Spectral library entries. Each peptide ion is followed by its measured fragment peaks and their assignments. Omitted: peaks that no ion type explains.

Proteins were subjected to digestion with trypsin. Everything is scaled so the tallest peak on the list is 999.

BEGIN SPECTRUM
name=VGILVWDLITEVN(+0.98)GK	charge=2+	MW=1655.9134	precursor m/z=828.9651
#Mass | Relative intensity | annotation
129.102 | 13 | a2
147.113 | 14 | y1
157.097 | 17 | b2
159.091 | 15 | imm W
185.165 | 36 | internal LV-CO
199.181 | 21 | internal IL-CO
204.134 | 35 | y2
213.159 | 26 | internal LV
227.174 | 23 | internal IL
231.097 | 15 | internal TE
242.184 | 13 | a3
270.181 | 421 | b3
284.197 | 188 | internal GIL
302.112 | 22 | internal WD
319.160 | 96 | y3
355.269 | 152 | a4
383.264 | 342 | b4
418.227 | 78 | y4
454.337 | 27 | a5
482.335 | 16 | b5
514.269 | 25 | internal LVWD
547.274 | 115 | y5
648.319 | 229 | y6
761.403 | 76 | y7
874.488 | 182 | y8
989.516 | 323 | y9
1175.593 | 999 | y10
1274.661 | 236 | y11
1387.741 | 69 | y12
END SPECTRUM
Certainty: 99%